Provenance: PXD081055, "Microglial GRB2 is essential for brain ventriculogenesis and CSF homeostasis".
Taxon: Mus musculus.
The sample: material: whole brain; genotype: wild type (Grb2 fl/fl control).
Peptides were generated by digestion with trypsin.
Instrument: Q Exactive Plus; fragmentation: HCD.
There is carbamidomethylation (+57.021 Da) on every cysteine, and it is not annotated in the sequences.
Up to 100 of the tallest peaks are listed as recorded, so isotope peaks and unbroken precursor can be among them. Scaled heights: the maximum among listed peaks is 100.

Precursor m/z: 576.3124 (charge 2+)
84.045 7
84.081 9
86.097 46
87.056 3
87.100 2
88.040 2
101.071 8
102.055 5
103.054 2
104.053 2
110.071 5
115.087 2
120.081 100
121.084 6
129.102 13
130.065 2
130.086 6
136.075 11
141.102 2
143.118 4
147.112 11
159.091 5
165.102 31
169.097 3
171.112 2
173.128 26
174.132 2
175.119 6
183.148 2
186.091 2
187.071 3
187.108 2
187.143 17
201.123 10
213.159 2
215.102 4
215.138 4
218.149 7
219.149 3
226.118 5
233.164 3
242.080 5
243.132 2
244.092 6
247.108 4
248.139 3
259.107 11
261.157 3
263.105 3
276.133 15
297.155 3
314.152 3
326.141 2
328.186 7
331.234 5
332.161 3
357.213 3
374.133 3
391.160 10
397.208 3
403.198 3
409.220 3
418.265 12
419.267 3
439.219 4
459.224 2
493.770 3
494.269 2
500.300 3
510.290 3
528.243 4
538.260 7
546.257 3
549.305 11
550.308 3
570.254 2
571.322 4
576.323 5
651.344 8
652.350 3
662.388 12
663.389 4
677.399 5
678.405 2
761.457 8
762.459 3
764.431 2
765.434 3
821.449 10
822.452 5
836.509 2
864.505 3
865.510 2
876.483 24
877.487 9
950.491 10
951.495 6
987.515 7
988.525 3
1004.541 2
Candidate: FQDVLMSLAK (very high, 99%)
Theoretical neutral mass: 1150.6056 Da; Error: +4.0 ppm; Explained intensity: 60%; Bond coverage: 9 of 9; From protein: Talin-2 (Tln2, Q71LX4); Taxon: Mus musculus
Fragment annotation: 120.081 immonium F | 86.097 immonium L/I | 876.483 y8 | 276.133 b2 | 129.102 y1-H2O | 418.265 y4 | 662.388 y6 | 147.112 y1 | 549.305 y5 | 259.107 b2-NH3 | 201.123 y2-NH3 | 391.160 b3 | 877.487 y8 isotope | 84.081 immonium K-NH3 | 761.457 y7 | 101.071 immonium Q | 328.186 int. DVL | 987.515 y9-NH3 | 84.045 immonium Q-NH3 | 218.149 y2 | 130.086 y1-NH3 | 121.084 immonium F isotope | 244.092 int. QD | 331.234 y3 | 663.389 y6 isotope | 215.102 int. DV | 332.161 int. LMS | 314.152 int. LMS-H2O | 493.770 y9-H2O++ | 988.525 y9-NH3 isotope | 419.267 y4 isotope | 374.133 b3-NH3 | 762.459 y7 isotope | 248.139 a2 | 403.198 int. MSLA | 550.308 y5 isotope | 494.269 y9-H2O++ isotope | 104.053 immonium M | 187.108 int. DV-CO | 459.224 int. DVLM | 88.040 immonium D | 213.159 int. VL | 1004.541 y9 | 87.100 immonium L/I isotope